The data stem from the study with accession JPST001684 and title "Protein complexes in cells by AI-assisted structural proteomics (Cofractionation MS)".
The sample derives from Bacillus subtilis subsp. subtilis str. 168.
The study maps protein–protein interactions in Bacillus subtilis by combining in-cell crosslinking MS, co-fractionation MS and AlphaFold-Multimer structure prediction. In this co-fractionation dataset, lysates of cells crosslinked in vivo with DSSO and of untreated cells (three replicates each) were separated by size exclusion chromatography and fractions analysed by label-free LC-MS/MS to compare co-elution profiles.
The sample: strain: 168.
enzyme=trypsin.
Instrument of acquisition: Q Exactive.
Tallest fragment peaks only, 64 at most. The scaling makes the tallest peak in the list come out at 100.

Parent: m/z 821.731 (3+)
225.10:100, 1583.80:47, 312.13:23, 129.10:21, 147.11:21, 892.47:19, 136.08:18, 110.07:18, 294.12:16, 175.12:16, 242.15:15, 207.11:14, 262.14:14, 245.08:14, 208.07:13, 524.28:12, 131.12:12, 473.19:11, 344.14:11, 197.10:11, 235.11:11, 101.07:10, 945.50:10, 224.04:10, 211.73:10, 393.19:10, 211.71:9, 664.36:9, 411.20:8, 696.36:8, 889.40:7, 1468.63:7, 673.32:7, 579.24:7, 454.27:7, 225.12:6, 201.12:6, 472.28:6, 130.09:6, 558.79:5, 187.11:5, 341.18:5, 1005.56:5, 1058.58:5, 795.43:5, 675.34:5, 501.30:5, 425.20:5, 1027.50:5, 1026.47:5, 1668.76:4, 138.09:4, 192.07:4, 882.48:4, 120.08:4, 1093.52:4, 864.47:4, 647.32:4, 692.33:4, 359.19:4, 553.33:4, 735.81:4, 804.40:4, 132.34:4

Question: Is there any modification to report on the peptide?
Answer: No, none to report.

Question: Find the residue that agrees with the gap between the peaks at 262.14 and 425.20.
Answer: The observed gap, 163.06, agrees with the residue mass of tyrosine (Y), 163.06.

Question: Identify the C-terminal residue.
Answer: It is lysine (K).

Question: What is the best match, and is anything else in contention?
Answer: SHSVITAVSIQAENHSETFYDK
Match probability: 0.99
Close rivals: none

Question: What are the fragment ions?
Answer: {"101.07": "immonium Q", "110.07": "immonium H", "120.08": "immonium F", "129.10": "y_1-H2O", "130.09": "y_1-NH3", "136.08": "immonium Y", "147.11": "y_1", "187.11": "int SV", "197.10": "a_2", "201.12": "int SI", "225.10": "b_2", "242.15": "int IQ", "262.14": "y_2", "294.12": "b_3-H2O", "312.13": "b_3", "359.19": "int TAVS", "393.19": "b_4-H2O", "411.20": "b_4", "425.20": "y_3", "524.28": "b_5", "673.32": "y_5", "696.36": "b_7", "795.43": "b_8", "864.47": "b_9-H2O", "882.48": "b_9", "889.40": "y_7", "1026.47": "y_8", "1468.63": "y_12", "1668.76": "y_14"}

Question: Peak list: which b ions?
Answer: b2, b3, b4, b5, b7, b8 and b9.

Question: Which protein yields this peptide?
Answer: dTTP/UTP pyrophosphatase (maf, Q02169), residues 100 to 121.

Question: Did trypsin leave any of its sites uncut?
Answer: None were missed.